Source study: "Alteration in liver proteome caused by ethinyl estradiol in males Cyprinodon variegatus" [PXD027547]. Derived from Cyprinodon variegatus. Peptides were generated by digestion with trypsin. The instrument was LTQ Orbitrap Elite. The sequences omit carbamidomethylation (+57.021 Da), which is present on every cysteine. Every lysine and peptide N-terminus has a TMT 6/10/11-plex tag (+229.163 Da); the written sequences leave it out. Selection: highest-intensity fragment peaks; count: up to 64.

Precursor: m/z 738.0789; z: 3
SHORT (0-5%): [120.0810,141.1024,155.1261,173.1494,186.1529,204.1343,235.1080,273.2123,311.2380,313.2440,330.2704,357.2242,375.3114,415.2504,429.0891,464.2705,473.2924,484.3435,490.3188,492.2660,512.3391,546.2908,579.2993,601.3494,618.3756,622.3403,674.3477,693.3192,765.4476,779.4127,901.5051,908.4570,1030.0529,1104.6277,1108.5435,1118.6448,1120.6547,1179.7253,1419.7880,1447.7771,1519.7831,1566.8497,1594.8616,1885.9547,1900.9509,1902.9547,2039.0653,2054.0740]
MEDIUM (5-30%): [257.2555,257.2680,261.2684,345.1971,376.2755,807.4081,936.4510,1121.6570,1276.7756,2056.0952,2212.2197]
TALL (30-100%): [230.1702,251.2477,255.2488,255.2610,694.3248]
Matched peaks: {"y(1) +K": 376.2755, "y(2) +N": 490.3188, "y(3) +Q": 618.3756, "y(4) +F": 765.4476, "y(6) +GK": 1179.7253, "y(7) +P": 1276.7756, "b(1) +D": 345.1971, "b(2) +F": 492.2660, "b(3) +S": 579.2993, "b(4) +D": 694.3248, "b(5) +L": 807.4081, "b(6) +E": 936.4510, "b(9) +PGK": 1447.7771, "b(10) +F": 1594.8616, "y(2)-NH3": 473.2924, "y(3)-NH3": 601.3494, "a(2)": 464.2705, "a(5)": 779.4127, "a(6)": 908.4570, "a(9)": 1419.7880, "a(10)": 1566.8497, "parent": 2212.2197, "internal PGK": 512.3391, "internal PGKFQN": 901.5051, "immonium F": 120.0810, "tag ion": 230.1702}
Shortlist:
* DFSDLEPGKFQNK - 99%
Formula: C92[13C]12H161N20[15N]3O29
Error: +0.2 ppm
Matched intensity: 34%
Cleavages seen: 11 of 12
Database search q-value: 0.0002
From protein: Alpha-1,4 glucan phosphorylase (A0A3Q2CIL7)
Protein positions: 514-526
Taxon: Cyprinodon variegatus
Stretches of unproven order: G8-K9